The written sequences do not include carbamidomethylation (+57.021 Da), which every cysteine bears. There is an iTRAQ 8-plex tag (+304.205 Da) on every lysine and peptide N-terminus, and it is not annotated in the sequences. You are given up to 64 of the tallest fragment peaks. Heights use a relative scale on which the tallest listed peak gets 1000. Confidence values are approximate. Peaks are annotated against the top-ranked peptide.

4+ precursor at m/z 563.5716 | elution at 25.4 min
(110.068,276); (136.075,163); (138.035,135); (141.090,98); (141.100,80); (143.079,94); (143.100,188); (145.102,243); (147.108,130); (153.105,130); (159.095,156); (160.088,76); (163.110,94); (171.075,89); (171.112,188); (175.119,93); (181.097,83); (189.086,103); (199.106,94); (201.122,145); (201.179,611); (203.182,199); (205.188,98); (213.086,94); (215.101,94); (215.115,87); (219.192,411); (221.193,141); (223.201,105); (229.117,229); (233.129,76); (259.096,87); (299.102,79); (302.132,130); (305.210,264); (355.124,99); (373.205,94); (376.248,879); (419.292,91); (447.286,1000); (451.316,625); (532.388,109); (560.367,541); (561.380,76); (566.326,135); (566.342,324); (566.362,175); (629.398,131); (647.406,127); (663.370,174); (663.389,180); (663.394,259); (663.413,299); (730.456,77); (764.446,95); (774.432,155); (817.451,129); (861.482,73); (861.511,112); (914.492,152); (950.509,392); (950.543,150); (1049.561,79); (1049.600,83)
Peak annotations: 302.13 internal SDV, 305.21 whole tag, 373.21 internal ALST, 376.25 b1+, 419.29 a2+, 447.29 b2+, 451.32 y1+, 560.37 b3+, 566.34 y2+, 629.40 b4-H2O+, 647.41 b4+, 663.39 y3+, 764.45 y4+, 861.51 y5+, 950.51 b7+, 1049.56 b8+
Best candidate: AALSTSDVVELPTPDK, 0.99
Mods: only the fixed ones | Elemental formula: C85[13C]14H167N23[15N]2O33 | Calculated mass: 2250.2569 Da | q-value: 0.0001 | Precursor neutral mass: 2250.257 Da | Order taken from the database: T5-D7, V9-L11

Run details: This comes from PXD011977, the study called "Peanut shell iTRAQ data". Sample origin: Arachis hypogaea. Sample details: run type: fraction series; material: shell; extract: high-pH reversed-phase peptide fraction; itraq channels: mixed treatment conditions. The digestion used trypsin. Instrument | TripleTOF 5600.